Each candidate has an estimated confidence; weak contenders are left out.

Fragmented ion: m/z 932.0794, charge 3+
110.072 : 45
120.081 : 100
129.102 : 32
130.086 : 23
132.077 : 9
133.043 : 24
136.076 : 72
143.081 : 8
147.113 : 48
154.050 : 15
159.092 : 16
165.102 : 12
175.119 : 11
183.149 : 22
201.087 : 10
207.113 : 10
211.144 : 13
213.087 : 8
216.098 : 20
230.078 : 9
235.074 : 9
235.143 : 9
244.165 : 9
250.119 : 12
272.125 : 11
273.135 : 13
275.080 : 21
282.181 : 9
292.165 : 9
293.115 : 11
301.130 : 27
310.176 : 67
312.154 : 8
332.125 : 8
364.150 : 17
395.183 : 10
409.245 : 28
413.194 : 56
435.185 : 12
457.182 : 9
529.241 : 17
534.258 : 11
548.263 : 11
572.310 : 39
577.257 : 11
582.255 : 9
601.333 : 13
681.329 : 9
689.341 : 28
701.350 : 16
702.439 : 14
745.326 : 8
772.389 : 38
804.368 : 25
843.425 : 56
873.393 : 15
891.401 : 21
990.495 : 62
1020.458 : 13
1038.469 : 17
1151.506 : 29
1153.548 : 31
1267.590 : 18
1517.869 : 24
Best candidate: FQHYIDSFNC[Carbamidomethyl]NTNYFAAEYVYK, very high
Calculated mass: 2793.2170 Da
Matched intensity: 76%
Cleavages seen: 15 of 21
Precursor neutral mass: 2793.216 Da
Assigned peaks: {"147.113": "y1", "310.176": "y2", "409.245": "y3", "572.310": "y4", "701.350": "y5", "772.389": "y6", "843.425": "y7", "990.495": "y8", "1153.548": "y9", "1267.590": "y10", "413.194": "b3", "689.341": "b5", "804.368": "b6", "891.401": "b7", "1038.469": "b8", "129.102": "y1-H2O", "130.086": "y1-NH3", "292.165": "y2-H2O", "395.183": "b3-H2O", "873.393": "b7-H2O", "1020.458": "b8-H2O", "143.081": "internal AA", "201.087": "internal AE", "216.098": "internal NT", "272.125": "internal AAE", "273.135": "internal HY-CO", "275.080": "internal NC[Carbamidomethyl]", "293.115": "internal EY", "301.130": "internal HY", "364.150": "internal AEY", "435.185": "internal AAEY", "529.241": "internal HYID", "110.072": "Imm-H", "120.081": "Imm-F", "133.043": "Imm-C(cam)", "136.076": "Imm-Y"}

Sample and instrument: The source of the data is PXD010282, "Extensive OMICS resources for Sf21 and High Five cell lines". The study's record names Spodoptera frugiperda and Trichoplusia ni. Recorded for this sample: strain: Sf21; material: cells; extract: tryptic peptides, high pH reversed-phase prefractionated; method: MaxQuant Andromeda peak list, HCD FTMS. For digestion, trypsin was used. Fragment m/z values are singly charged equivalents where a charge could be assigned, and as recorded otherwise.